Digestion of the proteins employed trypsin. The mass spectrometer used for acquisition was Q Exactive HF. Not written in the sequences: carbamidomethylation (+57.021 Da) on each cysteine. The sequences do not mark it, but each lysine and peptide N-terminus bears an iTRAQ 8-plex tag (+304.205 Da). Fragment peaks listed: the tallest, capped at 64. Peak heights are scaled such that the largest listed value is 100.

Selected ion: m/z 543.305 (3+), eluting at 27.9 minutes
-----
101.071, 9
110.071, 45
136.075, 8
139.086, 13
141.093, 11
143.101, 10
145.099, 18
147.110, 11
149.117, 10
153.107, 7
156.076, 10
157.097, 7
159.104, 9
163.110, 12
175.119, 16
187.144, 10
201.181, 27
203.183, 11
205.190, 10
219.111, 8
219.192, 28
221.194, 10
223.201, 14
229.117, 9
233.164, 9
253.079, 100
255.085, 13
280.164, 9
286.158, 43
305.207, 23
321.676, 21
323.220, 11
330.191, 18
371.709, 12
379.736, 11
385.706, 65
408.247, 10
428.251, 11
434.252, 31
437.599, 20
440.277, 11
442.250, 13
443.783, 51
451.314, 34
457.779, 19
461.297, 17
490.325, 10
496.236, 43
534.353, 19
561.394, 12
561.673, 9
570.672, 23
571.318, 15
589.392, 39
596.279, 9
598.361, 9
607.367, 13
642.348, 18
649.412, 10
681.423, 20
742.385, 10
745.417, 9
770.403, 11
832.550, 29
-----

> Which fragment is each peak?
451.314 → y1 +K
745.417 → y3 +FM(+15.99)
434.252 → b1 +E
286.158 → b2++ +H
642.348 → b3 +A
321.676 → b3++
770.403 → b4 +Q
385.706 → b4++
442.250 → b5++ +I
534.353 → y2-CH4SO
681.423 → y3-CH4SO
101.071 → imm(Q)
110.071 → imm(H)

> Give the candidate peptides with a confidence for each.
EHAQIFM(+15.99)K
Certainty: 99%
Also possible: nothing close

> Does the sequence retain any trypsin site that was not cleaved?
The peptide contains none.

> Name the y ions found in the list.
y1 and y3.